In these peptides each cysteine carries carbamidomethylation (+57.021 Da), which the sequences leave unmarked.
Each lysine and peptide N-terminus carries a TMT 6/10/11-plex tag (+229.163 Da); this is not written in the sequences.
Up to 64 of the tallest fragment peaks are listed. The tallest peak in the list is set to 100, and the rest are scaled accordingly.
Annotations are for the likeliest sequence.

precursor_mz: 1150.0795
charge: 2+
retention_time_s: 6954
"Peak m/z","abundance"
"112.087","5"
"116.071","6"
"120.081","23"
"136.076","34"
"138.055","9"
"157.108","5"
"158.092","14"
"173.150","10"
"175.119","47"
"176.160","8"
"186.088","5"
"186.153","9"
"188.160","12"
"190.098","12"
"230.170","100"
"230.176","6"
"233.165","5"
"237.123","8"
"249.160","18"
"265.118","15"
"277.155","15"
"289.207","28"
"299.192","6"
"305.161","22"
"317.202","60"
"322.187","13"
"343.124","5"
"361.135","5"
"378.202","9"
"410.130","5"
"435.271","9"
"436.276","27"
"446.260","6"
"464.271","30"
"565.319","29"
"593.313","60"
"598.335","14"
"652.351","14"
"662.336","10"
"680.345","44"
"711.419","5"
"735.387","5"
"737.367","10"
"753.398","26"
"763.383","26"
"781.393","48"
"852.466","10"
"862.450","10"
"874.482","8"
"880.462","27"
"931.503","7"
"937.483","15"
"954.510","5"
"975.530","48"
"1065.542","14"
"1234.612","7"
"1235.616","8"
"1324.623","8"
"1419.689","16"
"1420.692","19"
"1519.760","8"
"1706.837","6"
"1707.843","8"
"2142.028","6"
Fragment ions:
ion	m/z
y1 +R	175.119
y2 +F	322.187
y3 +I	435.271
y4 +Y	598.335
y5 +I	711.419
y6 +Y	874.482
y7 +T	975.530
y10 +GSD	1234.612
y12 +GQ	1419.689
y15 +STV	1706.837
b1 +S	317.202
b2 +F	464.271
b3 +E	593.313
b4 +S	680.345
b5 +T	781.393
b6 +V	880.462
b7 +G	937.483
b8 +Q	1065.542
b11 +GSD	1324.623
y1-H2O	157.108
y1-NH3	158.092
y2-NH3	305.161
b2-H2O	446.260
b4-H2O	662.336
b5-H2O	763.383
b6-H2O	862.450
a1	289.207
a2	436.276
a3	565.319
a4	652.351
a5	753.398
a6	852.466
internal-GQ	186.088
internal-TY-CO	237.123
internal-YI-CO	249.160
internal-TY	265.118
internal-YI	277.155
internal-GSDT	361.135
internal-TYI	378.202
Imm-R-NH3	112.087
Imm-F	120.081
Imm-Y	136.076
cleaved tag	230.170
y10 iso1	1235.616
y12 iso1	1420.692
y15 iso1	1707.843
What it could be:
#1 SFESTVGQGSDTYIYIFR (0.99)
Error: +3.2 ppm
Intensity explained: 88%
Bonds covered: 15 of 17
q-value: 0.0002
Organism: Homo sapiens
Measured neutral mass: 2298.144 Da
Order not fixed by the main ion series: G9-D11

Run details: The sample was taken from Homo sapiens. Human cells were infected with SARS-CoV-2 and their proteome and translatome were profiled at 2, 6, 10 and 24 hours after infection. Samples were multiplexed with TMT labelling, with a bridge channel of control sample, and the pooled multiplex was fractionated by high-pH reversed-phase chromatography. Experimental condition: run type: fraction series; material: cells; fraction: 5. Proteins were proteolysed with trypsin. For these measurements the instrument was Q Exactive HF and fragmentation was done by HCD.